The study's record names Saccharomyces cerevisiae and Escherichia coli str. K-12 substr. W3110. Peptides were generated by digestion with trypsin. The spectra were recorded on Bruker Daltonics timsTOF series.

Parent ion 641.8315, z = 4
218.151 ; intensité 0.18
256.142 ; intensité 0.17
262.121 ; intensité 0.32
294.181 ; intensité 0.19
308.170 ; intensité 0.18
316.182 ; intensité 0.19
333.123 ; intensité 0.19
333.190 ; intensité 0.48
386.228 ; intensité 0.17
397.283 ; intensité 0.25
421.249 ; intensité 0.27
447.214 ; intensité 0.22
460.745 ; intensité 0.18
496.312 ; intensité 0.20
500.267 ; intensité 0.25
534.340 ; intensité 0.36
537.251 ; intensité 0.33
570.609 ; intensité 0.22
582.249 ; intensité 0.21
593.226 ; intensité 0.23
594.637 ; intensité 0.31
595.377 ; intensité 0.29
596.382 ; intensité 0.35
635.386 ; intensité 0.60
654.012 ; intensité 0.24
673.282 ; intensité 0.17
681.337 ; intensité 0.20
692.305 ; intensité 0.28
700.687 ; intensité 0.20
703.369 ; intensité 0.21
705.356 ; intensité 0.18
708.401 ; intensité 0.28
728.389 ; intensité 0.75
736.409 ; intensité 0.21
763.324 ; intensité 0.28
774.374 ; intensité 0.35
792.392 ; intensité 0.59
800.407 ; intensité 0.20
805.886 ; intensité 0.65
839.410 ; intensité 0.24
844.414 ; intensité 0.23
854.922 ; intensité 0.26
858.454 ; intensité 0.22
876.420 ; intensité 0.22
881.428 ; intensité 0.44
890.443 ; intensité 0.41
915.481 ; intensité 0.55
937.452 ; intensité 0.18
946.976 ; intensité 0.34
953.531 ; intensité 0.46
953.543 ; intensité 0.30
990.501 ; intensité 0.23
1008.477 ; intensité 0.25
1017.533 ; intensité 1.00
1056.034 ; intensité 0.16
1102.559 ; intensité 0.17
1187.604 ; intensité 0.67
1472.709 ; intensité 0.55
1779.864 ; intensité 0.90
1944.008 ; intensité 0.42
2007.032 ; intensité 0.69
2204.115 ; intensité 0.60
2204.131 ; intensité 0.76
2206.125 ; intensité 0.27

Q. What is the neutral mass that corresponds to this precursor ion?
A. 2563.297 Da [(m/z − 1.00728) × 4].

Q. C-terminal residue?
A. The residue is lysine (K).

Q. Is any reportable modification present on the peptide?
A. Yes. What should be reported: oxidation on M21.

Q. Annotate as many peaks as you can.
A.
| m/z | ion |
|---|---|
| 218.151 | y2 +AK |
| 792.392 | y8 |
| 460.745 | y9(2+) +K |
| 1017.533 | y10 +P |
| 1472.709 | y14 |
| 537.251 | y15(3+) +H |
| 854.922 | y16(2+) +V |
| 1779.864 | y17 +A |
| 890.443 | y17(2+) |
| 946.976 | y18(2+) +I |
| 2204.131 | y21 +PTL |
| 1102.559 | y21(2+) |
| 262.121 | b3 +GFG |
| 915.481 | b18(2+) |
| 728.389 | y8-64 |
| 774.374 | y8-18 |
| 953.543 | y10-64 |
| 500.267 | y10-18(2+) |
| 881.428 | y17-18(2+) |
| 308.170 | int(AVH) |
| 397.283 | int(LIAV) |
| 496.312 | int(PTLIA) |
| 595.377 | int(PTLIAV) |

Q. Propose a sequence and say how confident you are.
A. GFGVPTLIAVHPENDPKGEGM[Oxidation]AIAK [0.99]

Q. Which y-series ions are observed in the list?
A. y2, y8, y9, y10, y14, y15, y16, y17, y18 and y21.

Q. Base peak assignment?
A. Ion y10 is the peak at m/z 1017.533: the last 10 residues (PKGEGMAIAK), charge 1+.

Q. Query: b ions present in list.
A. b3 and b18.

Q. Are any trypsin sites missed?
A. Yes, 1: after K17.